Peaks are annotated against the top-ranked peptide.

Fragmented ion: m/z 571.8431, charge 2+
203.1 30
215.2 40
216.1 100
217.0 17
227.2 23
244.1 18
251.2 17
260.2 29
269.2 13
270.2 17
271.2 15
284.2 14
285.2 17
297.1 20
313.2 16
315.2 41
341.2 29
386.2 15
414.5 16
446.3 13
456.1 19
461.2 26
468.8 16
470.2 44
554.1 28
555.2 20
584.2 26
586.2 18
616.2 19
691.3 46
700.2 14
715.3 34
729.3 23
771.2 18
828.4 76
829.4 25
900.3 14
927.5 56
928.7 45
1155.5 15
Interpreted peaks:
  260.2 y2+
  616.2 y6+
  729.3 y7+
  828.4 y8+
  927.5 y9+
  216.1 b3+
  315.2 b4+
  470.2 y4-H2O+
  297.1 b4-H2O+
  386.2 a5+
  829.4 y8+ iso1
Possible sequences: {"AGSVVIAGDILK": "good"}
Mods: none; Precursor mass error: +0.9 ppm; Bond coverage: 5 of 11

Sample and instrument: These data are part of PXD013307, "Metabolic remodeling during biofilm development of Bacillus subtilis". The sample originates from Bacillus subtilis subsp. subtilis NCIB 3610 = ATCC 6051 = DSM 10. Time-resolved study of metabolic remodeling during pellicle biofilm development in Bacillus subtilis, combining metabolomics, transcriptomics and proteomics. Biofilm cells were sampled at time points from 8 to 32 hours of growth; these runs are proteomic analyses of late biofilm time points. Sample conditions: strain: NCIB 3610; material: pellicle biofilm cells; time: 32 h. Protein cleavage by trypsin. Spectra were acquired by HCD fragmentation. Fragments were measured at unit resolution, so match them within 0.5 m/z.